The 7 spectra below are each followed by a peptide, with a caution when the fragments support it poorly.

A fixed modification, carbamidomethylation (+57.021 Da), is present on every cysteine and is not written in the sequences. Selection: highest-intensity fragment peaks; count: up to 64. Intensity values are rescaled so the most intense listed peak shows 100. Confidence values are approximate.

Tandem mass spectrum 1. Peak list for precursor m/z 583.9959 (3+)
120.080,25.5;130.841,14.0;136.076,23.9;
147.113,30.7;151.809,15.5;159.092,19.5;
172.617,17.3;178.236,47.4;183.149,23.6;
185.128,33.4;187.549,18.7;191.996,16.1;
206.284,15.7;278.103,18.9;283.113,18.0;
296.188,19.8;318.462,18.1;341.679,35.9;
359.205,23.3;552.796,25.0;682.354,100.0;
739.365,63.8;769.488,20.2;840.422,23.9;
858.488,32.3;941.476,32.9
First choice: LAIPLTTVTTGPPEPSR (strong, 90%)
Molecular formula: C78H132N20O25
Calculated monoisotopic mass: 1748.9672 Da
Ion assignments: 359.21 is y3+; 682.35 is y6+; 341.68 is y6++; 739.37 is y7+; 840.42 is y8+; 941.48 is y9+; 185.13 is b2+

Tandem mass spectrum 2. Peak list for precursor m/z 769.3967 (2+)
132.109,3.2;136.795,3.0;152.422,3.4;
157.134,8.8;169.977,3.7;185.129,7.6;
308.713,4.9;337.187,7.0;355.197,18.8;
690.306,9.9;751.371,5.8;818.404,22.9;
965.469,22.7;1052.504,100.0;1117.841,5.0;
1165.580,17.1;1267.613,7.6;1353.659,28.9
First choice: ALSTISFKEEQER (very strong, 99%)
Molecular formula: C66H108N18O24
Calculated monoisotopic mass: 1536.7784 Da
Species: Trichoplusia ni
Ion assignments: 690.31 is y5+; 818.40 is y6+; 965.47 is y7+; 1052.50 is y8+; 1165.58 is y9+; 1353.66 is y11+; 185.13 is b2+; 355.20 is b4-H2O+; 157.13 is a2+

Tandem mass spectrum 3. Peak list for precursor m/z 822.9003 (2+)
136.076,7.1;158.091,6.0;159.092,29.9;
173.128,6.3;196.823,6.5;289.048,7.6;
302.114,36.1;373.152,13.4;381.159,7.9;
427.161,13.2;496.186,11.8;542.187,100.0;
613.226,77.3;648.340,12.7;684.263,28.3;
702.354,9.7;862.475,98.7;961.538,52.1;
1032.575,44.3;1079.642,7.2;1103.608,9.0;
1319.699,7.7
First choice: (pyro)-QEWDAAVTLMDAAIK (strong, 90%)
Molecular formula: C73H113N17O24S
Calculated monoisotopic mass: 1643.7865 Da
Species: Trichoplusia ni
Ion assignments: 648.34 is y6+; 862.48 is y8+; 961.54 is y9+; 1032.58 is y10+; 1103.61 is y11+; 427.16 is b3+; 542.19 is b4+; 613.23 is b5+; 684.26 is b6+; 302.11 is internal WD; 373.15 is internal WDA; 159.09 is imm(W)

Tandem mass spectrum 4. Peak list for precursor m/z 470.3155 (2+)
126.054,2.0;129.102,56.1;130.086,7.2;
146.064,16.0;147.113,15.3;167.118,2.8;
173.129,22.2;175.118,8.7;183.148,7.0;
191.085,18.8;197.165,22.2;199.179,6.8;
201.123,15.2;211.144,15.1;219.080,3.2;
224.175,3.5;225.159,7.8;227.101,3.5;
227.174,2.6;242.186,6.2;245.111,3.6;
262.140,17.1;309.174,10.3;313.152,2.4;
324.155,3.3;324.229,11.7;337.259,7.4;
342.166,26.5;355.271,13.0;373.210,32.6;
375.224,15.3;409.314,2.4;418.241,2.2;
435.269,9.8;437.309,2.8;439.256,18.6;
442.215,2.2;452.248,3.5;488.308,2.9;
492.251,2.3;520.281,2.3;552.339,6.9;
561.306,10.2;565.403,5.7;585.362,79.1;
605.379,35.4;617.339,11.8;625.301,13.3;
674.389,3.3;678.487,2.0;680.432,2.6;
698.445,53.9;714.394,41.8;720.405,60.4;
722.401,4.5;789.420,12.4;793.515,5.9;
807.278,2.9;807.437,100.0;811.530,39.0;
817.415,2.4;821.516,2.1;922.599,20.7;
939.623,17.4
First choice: KLLPLLDK (strong, 85%); KLIPLLDK (very weak, 10%)
The sequence fits with Ile and with Leu.
Molecular formula: C45H82N10O11
Calculated monoisotopic mass: 938.6165 Da
Ion assignments for the first candidate: 147.11 is y1+; 262.14 is y2+; 375.22 is y3+; 488.31 is y4+; 585.36 is y5+; 698.45 is y6+; 811.53 is y7+; 242.19 is b2+; 355.27 is b3+; 565.40 is b5+; 678.49 is b6+; 793.52 is b7+; 129.10 is y1-H2O+; 130.09 is y1-NH3+; 245.11 is y2-NH3+; 680.43 is y6-H2O+; 224.18 is b2-H2O+; 225.16 is b2-NH3+; 337.26 is b3-H2O+; 939.62 is prec+; 324.23 is internal LLP; 437.31 is internal LLPL; 439.26 is internal PLLD

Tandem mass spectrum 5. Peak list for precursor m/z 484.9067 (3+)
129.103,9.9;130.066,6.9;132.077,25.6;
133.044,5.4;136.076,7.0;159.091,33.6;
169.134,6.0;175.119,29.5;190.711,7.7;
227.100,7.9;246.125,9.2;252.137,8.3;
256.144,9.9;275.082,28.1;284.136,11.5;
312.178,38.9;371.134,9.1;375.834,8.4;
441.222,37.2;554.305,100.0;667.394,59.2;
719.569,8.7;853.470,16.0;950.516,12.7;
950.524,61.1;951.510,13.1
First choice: NCIDPWLLEHR (very strong, 99%)
Molecular formula: C64H97N19O18S
Calculated monoisotopic mass: 1451.6980 Da
Ion assignments: 175.12 is y1+; 312.18 is y2+; 441.22 is y3+; 554.31 is y4+; 667.39 is y5+; 853.47 is y6+; 950.52 is y7+; 275.08 is b2+; 133.04 is imm(C(cam)); 159.09 is imm(W)

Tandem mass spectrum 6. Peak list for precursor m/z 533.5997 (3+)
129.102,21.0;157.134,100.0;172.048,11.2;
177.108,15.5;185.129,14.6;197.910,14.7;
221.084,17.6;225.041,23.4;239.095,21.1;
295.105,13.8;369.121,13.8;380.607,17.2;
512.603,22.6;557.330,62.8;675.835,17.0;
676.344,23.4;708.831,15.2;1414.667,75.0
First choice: AIKDHM(ox)DTNPALEK (weak, 60%)
Ion assignments: 557.33 is y5+; 1414.67 is y12+; 185.13 is b2+; 129.10 is y1-H2O+; 157.13 is a2+

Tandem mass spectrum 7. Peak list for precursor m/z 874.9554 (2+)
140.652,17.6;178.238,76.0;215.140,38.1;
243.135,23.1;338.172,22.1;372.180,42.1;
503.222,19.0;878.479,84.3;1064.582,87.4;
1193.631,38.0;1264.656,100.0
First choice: LEEIAESVSPSTAFLR (strong, 90%)
Molecular formula: C77H125N19O27
Calculated monoisotopic mass: 1747.8992 Da
Species: Trichoplusia ni
Ion assignments: 878.48 is y8+; 1064.58 is y10+; 1193.63 is y11+; 1264.66 is y12+; 243.14 is b2+; 372.18 is b3+; 215.14 is a2+

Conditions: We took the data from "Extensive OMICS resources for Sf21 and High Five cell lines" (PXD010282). The study's record names Spodoptera frugiperda and Trichoplusia ni. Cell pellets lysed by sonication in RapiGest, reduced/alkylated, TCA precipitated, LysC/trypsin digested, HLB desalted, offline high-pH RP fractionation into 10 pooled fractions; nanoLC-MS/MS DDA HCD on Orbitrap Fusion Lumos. Proteins were proteolysed with trypsin. Fragment m/z values are singly charged equivalents where a charge could be assigned, and as recorded otherwise.